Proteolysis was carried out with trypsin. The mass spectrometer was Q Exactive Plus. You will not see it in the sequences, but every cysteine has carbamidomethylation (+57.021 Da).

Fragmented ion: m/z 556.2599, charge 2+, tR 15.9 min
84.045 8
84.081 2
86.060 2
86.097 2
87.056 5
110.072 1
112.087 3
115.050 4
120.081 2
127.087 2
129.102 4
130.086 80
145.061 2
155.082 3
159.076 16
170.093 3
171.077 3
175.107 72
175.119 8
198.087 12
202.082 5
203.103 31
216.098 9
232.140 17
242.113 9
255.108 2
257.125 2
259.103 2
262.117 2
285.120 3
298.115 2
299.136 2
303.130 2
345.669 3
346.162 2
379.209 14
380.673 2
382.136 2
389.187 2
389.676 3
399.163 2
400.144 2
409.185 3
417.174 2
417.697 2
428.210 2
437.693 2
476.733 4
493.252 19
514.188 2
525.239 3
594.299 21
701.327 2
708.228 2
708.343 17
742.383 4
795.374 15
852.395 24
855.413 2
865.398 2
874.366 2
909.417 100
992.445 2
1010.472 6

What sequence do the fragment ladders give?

Taking the precursor at m/z 556.2599 with its charge of 2+, we get a neutral mass of 1110.505 Da.

y-ion series, C-terminus onward, starting at 19.018 (water plus a proton):
y1 175.119: +156.101 = R
y2 232.140: +57.021 = G
y3 379.209: +147.069 = F
y4 493.252: +114.043 = N
y5 594.299: +101.047 = T
y6 708.343: +114.044 = N
y7 795.374: +87.031 = S
y8 852.395: +57.021 = G
y9 909.417: +57.022 = G
y10 1010.472: +101.055 = T
Going from the last y ion to the whole peptide (MH+): 101.04 = T

matched_peptide = TTGGSNTNFGR; calculated_mass = 1110.505 Da.

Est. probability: 0.99
Ion assignments: y9 909.42, a2 175.11, b2 203.10, y8 852.40, y5 594.30, y4 493.25, y2 232.14, y6 708.34, int TG 159.08, y7 795.37, y3 379.21, int NT-H2O 198.09, b3-H2O 242.11, int NT 216.10, y1 175.12, y10 1010.47, Imm-N 87.06, int SN 202.08, int GG 115.05, y6-H2O++ 345.67, int SNT-H2O 285.12, y7-NH3++ 389.68, Imm-R-NH3 112.09, y6-NH3++ 346.16, y7-H2O++ 389.19, int NF 262.12, int GS 145.06, y8-H2O++ 417.70, Imm-F 120.08, int SNT 303.13, int SNTN 417.17, b4-H2O 299.14, int GSN 259.10